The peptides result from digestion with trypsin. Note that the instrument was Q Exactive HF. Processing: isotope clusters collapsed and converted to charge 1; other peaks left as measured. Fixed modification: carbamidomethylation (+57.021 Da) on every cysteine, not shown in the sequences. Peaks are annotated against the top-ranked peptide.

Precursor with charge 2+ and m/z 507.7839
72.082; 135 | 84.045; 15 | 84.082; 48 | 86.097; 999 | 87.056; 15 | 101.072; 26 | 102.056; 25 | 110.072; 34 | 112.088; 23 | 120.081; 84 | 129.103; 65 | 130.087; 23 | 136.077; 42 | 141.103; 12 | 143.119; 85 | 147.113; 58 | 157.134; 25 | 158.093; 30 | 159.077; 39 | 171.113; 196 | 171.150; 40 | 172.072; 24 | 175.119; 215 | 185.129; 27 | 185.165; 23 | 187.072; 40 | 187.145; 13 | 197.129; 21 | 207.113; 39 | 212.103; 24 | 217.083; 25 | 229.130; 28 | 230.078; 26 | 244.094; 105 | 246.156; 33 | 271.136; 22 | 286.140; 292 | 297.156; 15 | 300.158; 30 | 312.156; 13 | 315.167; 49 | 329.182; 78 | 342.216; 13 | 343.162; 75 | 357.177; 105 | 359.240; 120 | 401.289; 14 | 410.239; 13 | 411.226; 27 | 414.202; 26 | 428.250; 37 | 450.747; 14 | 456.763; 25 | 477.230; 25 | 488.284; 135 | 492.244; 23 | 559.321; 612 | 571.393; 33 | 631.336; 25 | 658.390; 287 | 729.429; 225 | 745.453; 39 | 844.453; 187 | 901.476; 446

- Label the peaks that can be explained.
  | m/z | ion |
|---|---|
| 86.097 | L/I immonium |
| 559.321 | y5 |
| 901.476 | y9 |
| 286.140 | b3 |
| 658.390 | y6 |
| 729.429 | y7 |
| 175.119 | y1 |
| 171.113 | b2 |
| 844.453 | y8 |
| 72.082 | V immonium |
| 488.284 | y4 |
| 359.240 | y3 |
| 244.094 | internal GDA |
| 357.177 | b4 |
| 143.119 | a2 |
| 329.182 | a4 |
| 343.162 | internal GDAV |
| 187.072 | internal DA |
| 159.077 | internal DA-CO |
| 246.156 | y2 |
| 158.093 | y1-NH3 |
| 300.158 | internal VAE |
| 229.130 | y2-NH3 |
| 185.129 | internal IA |
| 102.056 | E immonium |
| 157.134 | internal IA-CO |
| 112.088 | R-NH3 immonium |
| 84.045 | E-H2O immonium |
| 342.216 | y3-NH3 |

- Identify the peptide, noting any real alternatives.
  1. IGDAVAEIAR - 0.99

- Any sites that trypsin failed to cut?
  No site was missed.

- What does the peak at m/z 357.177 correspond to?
  The peak at m/z 357.177 is assigned to b4, which represents the first 4 residues (IGDA), charge 1+.

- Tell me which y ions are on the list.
  y1, y2, y3, y4, y5, y6, y7, y8 and y9.